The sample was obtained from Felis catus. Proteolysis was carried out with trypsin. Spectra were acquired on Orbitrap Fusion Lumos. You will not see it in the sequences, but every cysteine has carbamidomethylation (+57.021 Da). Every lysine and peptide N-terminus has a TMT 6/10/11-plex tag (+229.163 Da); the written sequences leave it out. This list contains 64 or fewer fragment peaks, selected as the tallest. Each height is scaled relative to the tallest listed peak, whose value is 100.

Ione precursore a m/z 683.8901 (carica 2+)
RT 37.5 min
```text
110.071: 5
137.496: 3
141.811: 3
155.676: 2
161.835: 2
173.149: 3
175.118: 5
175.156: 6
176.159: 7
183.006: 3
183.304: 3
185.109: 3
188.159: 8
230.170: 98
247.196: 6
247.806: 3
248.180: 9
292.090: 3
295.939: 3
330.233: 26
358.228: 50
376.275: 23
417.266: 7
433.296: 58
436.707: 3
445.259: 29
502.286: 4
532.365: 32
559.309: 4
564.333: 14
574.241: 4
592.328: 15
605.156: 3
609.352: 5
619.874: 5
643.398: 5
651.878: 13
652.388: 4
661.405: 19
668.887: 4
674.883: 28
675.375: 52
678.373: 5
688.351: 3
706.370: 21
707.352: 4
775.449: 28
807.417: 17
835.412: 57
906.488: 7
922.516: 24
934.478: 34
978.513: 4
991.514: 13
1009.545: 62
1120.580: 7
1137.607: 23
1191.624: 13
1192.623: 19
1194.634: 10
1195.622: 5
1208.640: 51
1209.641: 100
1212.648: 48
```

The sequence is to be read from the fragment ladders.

The precursor m/z of 683.8901 at charge 2+ translates to a neutral mass of 1365.766 Da.

y ladder, read from the C-terminal end, beginning with water plus a proton (19.018):
y1 376.275: +357.257 = K(+229.16)
y2 433.296: +57.021 = G
y3 532.365: +99.069 = V
y4 661.405: +129.040 = E
y5 775.449: +114.044 = N
y6 922.516: +147.067 = F
y7 1009.545: +87.029 = S
MH+ - last y ion: 357.23 = Q with the terminal +229.16

b ladder from the N-terminus, baseline proton = 1.007:
b1 358.228: +357.221 = Q with the terminal +229.16
b2 445.259: +87.031 = S
b3 592.328: +147.069 = F
b4 706.370: +114.042 = N
b5 835.412: +129.042 = E
b6 934.478: +99.066 = V
How far from the last b ion to MH+ minus water? 414.28 = a mass that would fit G + K(+229.16)

The peptide comes out as QSFNEVGK, calculated mass 1365.766 Da.

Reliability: 0.99
Fragment ions:
376.28  y1
433.30  y2
532.37  y3
661.41  y4
775.45  y5
922.52  y6
1009.55  y7
358.23  b1
445.26  b2
592.33  b3
706.37  b4
835.41  b5
934.48  b6
643.40  y4-H2O
330.23  a1
417.27  a2
564.33  a3
678.37  a4
807.42  a5
906.49  a6
674.88  prec-H2O++
675.38  prec-NH3++
230.17  cleaved tag